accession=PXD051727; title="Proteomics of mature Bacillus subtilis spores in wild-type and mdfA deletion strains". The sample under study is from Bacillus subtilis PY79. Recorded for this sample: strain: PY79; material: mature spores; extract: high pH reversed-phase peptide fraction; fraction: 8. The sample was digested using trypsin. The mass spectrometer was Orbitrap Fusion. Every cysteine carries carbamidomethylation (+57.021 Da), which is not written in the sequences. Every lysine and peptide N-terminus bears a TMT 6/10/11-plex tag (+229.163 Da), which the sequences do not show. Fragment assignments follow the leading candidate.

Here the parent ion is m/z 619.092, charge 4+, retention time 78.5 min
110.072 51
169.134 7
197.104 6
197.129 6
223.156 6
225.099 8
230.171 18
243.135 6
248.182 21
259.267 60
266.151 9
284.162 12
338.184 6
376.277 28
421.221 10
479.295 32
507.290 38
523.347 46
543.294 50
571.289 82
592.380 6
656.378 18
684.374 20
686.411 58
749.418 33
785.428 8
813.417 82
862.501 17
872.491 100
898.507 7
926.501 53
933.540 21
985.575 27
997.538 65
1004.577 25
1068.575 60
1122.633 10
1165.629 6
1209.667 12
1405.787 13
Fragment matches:
ion	m/z
y1	376.277
y2	523.347
y3	686.411
y4	872.491
y5	985.575
y6	1122.633
y7	1209.667
y9	1405.787
b3	571.289
b4	684.374
b5	813.417
b6	926.501
b7	997.538
b8	1068.575
b9	1165.629
b3-64	507.290
b5-64	749.418
b6-64	862.501
b7-64	933.540
b8-64	1004.577
a3	543.294
a4	656.378
a6	898.507
int PV-28	169.134
int SH-28	197.104
int PV	197.129
int SH	225.099
int IE	243.135
int PVS-18	266.151
int PVS	284.162
int SHI	338.184
int PVSH	421.221
imm(H)	110.072
whole tag	230.171
Leading candidate: M(+15.99)GHIELAAPVSHIWYFK 99%
Mods: oxidation on M1
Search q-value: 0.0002
Source protein: DNA-directed RNA polymerase subunit beta' (rpoC, P37871)
Residues: 92-108
Neutral mass: 2472.339 Da